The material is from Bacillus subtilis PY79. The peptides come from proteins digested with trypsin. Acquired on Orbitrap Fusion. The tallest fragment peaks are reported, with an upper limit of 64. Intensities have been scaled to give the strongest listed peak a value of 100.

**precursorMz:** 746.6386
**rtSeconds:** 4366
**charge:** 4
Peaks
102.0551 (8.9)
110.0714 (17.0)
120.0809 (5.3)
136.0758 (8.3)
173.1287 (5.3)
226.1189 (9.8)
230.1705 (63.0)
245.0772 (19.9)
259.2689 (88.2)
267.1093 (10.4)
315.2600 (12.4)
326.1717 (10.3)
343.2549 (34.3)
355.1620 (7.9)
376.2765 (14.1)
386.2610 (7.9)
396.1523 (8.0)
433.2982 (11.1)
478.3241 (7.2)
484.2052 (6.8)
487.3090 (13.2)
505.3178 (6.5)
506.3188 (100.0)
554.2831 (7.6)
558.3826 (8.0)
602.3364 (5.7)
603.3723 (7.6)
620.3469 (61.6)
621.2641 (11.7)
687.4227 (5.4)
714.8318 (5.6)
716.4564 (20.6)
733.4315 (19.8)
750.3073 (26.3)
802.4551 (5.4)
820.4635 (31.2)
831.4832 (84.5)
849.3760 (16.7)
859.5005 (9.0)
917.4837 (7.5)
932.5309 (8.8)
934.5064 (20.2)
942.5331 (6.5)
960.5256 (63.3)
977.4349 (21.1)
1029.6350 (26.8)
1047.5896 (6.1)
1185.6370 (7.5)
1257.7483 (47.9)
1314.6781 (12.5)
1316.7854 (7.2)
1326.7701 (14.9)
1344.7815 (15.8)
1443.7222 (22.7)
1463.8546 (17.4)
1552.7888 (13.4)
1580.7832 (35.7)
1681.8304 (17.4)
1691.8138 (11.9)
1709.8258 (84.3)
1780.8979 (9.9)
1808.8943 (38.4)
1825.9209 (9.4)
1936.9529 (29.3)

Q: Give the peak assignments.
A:
imm(E) 102.06
imm(H) 110.07
imm(Y) 136.08
int PQ 226.12
whole tag 230.17
y2-H2O 245.08
int EH 267.11
a1 315.26
int PLD 326.17
b1 343.25
int EPQ 355.16
int EEH 396.15
a2 478.32
int EPQE 484.21
int K(+229.16)E 487.31
b2 506.32
int SLK(+229.16) 558.38
y3-H2O 602.34
b3 603.37
y3 620.35
int PQEEH 621.26
int SLK(+229.16)E 687.42
b4 716.46
y4 733.43
int PQEEHE 750.31
y5-H2O 802.46
y5 820.46
b5 831.48
y6-NH3 917.48
a6 932.53
y6 934.51
b6 960.53
y7 1047.59
b8 1185.64
b9 1314.68
b10 1443.72
a11 1552.79
b11 1580.78
a12 1681.83
b12-H2O 1691.81
b12 1709.83
y13-H2O 1780.90
b13 1808.89
b14 1936.95

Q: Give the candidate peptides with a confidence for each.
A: (+229.16)-IYPLDEPQEEHEVQLNSLK(+229.16)ED
Chance of being right: 99%

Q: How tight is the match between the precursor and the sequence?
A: Calculated m/z: 746.6380; error: +0.8 ppm.

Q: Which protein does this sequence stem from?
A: Small, acid-soluble spore protein H (sspH, O31552), residues 39 to 59.

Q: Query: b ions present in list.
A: b1, b2, b3, b4, b5, b6, b8, b9, b10, b11, b12, b13 and b14.